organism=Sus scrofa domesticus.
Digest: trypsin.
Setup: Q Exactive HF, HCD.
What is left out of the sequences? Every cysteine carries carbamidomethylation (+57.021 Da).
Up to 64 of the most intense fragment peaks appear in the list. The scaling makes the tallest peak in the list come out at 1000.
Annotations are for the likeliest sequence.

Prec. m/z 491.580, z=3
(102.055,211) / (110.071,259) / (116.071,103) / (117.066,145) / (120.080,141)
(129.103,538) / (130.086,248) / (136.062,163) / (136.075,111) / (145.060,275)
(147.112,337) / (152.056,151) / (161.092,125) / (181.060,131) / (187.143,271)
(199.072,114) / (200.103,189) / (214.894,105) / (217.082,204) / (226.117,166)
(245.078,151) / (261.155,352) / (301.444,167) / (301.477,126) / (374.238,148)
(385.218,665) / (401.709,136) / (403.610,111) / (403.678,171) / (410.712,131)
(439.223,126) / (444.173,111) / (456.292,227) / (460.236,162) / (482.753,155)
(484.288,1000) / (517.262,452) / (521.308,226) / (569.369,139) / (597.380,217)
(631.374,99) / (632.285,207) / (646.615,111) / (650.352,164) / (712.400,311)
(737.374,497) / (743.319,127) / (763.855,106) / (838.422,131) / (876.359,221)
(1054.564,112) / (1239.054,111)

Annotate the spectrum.
- 102.06: Imm-E
- 120.08: b2-NH3++
- 129.10: y1-H2O+
- 130.09: y1-NH3+
- 147.11: y1+
- 385.22: b3+
- 456.29: a4+
- 460.24: y4+
- 484.29: b4+
- 517.26: y5+
- 597.38: b5+
- 632.29: y6+
- 712.40: b6+
- 743.32: y7-H2O+
- 876.36: y8+

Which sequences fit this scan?
RVEVLDEDGPSEK
Estimated confidence: 99%